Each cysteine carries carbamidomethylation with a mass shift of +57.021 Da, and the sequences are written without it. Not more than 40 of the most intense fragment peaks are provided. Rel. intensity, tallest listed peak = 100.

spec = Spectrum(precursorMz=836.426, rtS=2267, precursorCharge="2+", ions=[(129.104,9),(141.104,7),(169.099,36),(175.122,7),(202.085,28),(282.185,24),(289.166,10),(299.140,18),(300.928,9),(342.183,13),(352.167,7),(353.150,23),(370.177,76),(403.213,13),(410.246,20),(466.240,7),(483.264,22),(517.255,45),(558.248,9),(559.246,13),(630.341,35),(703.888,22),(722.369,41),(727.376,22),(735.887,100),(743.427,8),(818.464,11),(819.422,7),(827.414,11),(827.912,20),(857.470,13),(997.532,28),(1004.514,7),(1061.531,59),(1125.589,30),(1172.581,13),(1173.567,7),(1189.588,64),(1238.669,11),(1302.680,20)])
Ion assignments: y1 +R at 175.122 | y2 +N at 289.166 | y3 +N at 403.213 | y4 +N at 517.255 | y5 +I at 630.341 | y6 +I at 743.427 | y7 +N at 857.470 | y8 +M(+15.99) at 1004.514 | y9 +G at 1061.531 | y10 +Q at 1189.588 | y11 +I at 1302.680 | y13++ +PA at 735.887 | b2 +SN at 202.085 | b3 +P at 299.140 | b4 +A at 370.177 | b5 +I at 483.264 | y9-CH4SO at 997.532 | y10-CH4SO at 1125.589 | y13-CH4SO++ at 703.888 | y13-NH3++ at 727.376 | b4-H2O at 352.167 | b4-NH3 at 353.150 | b5-NH3 at 466.240 | a4 at 342.183 | parent-NH3++ at 827.912 | int PA-CO at 141.104 | int PA at 169.099 | int PAI at 282.185 | int PAIQ at 410.246
Rank 1: SNPAIQGM(+15.99)NIINNNR (confident)
PTMs: oxidation on M8
Monoisotopic mass: 1670.8159 Da
Bond coverage: 13 of 14
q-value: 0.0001
Measured neutral mass: 1670.837 Da
Residues whose order the peaks leave open: S1-N2

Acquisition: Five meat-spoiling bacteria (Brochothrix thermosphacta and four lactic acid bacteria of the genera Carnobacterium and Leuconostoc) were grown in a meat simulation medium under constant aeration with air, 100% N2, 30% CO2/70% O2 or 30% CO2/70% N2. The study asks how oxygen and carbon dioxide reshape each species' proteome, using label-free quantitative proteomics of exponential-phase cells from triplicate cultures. Proteolysis: trypsin. Fragment spectra were generated by HCD and measured on Q Exactive HF-X.